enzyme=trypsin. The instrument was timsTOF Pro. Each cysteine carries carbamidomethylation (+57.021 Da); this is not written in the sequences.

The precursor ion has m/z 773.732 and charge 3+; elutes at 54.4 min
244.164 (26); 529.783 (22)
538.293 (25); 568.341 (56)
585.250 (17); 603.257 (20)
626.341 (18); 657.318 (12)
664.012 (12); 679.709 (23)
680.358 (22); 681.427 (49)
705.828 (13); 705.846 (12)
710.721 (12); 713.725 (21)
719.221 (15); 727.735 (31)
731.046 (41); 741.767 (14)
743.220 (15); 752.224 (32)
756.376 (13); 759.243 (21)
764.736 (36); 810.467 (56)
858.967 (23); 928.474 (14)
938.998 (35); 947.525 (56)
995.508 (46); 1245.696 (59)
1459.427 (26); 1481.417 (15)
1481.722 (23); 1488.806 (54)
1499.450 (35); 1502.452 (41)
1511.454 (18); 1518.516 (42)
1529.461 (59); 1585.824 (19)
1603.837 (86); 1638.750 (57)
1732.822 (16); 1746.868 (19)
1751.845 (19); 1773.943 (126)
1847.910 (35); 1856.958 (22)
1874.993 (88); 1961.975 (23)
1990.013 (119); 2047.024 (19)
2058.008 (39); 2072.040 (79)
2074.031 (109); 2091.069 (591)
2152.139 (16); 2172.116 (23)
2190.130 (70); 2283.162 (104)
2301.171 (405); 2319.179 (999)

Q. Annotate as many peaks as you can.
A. {"y2": 244.164, "y5": 568.341, "y6": 681.427, "y7": 810.467, "y8": 947.525, "y9^2": 538.293, "y11": 1245.696, "y13": 1488.806, "y14": 1603.837, "y15^2": 858.967, "y16": 1773.943, "y17": 1874.993, "y18": 1990.013, "y18^2": 995.508, "y18^3": 664.012, "y19": 2091.069, "y20": 2190.130, "b6": 603.257, "b15": 1638.750, "b16": 1751.845, "b18": 1961.975, "y9-17^2": 529.783, "y14-18": 1585.824, "y17-18": 1856.958, "y19-17": 2074.031, "y20-18": 2172.116, "b6-18": 585.250, "b19-18": 2058.008, "parent": 2319.179}

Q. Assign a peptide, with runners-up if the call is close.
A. EVTDTGIDKDGLQHELPLNPK - very high